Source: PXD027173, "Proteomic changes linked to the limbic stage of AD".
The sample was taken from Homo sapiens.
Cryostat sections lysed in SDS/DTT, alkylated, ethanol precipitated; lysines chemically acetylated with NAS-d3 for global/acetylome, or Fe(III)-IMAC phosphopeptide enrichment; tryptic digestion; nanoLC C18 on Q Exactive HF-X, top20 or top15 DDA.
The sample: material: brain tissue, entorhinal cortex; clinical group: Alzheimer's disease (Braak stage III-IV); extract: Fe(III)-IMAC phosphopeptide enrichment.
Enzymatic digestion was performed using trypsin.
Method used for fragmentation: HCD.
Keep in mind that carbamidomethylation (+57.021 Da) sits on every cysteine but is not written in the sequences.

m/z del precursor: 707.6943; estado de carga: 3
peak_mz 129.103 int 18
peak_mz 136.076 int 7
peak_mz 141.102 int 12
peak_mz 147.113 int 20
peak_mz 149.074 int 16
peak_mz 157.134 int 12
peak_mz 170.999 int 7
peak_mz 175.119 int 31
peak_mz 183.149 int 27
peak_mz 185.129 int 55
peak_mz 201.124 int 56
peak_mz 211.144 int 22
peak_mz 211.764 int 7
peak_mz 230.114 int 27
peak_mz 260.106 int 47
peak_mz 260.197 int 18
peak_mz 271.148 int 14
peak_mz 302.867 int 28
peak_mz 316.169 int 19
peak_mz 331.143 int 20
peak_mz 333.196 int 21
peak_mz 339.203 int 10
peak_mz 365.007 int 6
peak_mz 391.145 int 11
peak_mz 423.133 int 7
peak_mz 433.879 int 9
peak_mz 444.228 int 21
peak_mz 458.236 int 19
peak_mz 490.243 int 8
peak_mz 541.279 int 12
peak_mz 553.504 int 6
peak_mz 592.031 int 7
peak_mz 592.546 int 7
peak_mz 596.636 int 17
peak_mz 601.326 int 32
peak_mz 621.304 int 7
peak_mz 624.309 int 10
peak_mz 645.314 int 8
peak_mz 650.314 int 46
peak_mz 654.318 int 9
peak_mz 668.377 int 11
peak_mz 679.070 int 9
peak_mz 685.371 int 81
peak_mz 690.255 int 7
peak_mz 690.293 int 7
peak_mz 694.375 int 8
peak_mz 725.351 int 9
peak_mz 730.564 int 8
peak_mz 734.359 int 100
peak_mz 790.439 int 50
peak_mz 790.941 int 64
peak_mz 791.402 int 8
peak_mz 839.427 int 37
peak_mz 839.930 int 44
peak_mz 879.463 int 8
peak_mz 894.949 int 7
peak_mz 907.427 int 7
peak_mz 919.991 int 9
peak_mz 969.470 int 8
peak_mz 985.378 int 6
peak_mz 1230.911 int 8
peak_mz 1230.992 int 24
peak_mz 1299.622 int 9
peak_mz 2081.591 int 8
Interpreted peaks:
| m/z | ion |
|---|---|
| 157.13 | a2 |
| 175.12 | y1 |
| 183.15 | PI-CO internal |
| 185.13 | b2 |
| 211.14 | PI internal |
| 260.11 | MQ internal |
| 316.17 | b3 |
| 331.14 | AMQ internal |
| 339.20 | QPI internal |
| 444.23 | b4 |
| 458.24 | y4 |
| 541.28 | b5 |
| 601.33 | y11-H3PO4++ |
| 624.31 | y6-H3PO4 |
| 650.31 | y11++ |
| 685.37 | y13-H3PO4++ |
| 725.35 | y13-H2O++ |
| 734.36 | y13++ |
| 790.44 | y15-H3PO4++ |
| 790.94 | y15-H3PO4++ isotope |
| 839.43 | y15++ |
| 839.93 | y15++ isotope |
| 894.95 | y16-NH3++ |
| 919.99 | y17-H3PO4++ |
| 1299.62 | y11 |
Interpretation: IAMQPIPAPPVQRPS(ph)PADR (confidence 0.99)
Modifications: phosphorylation on S15
Mass error: +0.4 ppm
Share of listed intensity explained: 62%
Bond coverage: 8 of 18
Source protein: UPF0606 protein KIAA1549 (KIAA1549, Q9HCM3)
Position in protein: 1489-1507
Protein's organism: Homo sapiens
Neutral mass: 2120.061 Da
Peptide ends: one end was not made by the enzyme
Stretches of unproven order: I1-A2, P7-A8, P9-S15, P16-D18